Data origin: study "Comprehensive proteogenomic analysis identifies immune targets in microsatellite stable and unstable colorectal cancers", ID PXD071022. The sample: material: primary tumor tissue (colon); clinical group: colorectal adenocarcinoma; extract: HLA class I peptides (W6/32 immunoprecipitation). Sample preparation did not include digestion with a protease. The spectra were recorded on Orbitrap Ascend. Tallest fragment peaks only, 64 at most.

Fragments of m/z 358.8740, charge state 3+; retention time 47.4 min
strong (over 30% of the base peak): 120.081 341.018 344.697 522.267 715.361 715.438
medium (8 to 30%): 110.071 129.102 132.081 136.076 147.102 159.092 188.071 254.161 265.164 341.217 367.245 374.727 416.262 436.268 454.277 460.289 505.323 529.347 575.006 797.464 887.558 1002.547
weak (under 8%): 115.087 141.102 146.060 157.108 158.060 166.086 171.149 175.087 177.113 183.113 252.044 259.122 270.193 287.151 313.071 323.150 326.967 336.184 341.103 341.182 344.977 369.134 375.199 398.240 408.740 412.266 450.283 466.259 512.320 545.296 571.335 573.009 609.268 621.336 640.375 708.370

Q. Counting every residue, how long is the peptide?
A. Its length is 9 residues.

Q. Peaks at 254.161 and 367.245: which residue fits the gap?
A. For a gap of 113.084, the match is leucine or isoleucine (L/I), with residue mass 113.084.

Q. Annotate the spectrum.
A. 375.199 y3, 522.267 y4, 621.336 y5, 708.370 y6, 254.161 b2, 367.245 b3, 454.277 b4, 436.268 b4-18, 120.081 immonium F

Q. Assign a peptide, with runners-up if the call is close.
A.
1) RPISVFREA (99%)

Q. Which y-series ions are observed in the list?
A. y3, y4, y5 and y6.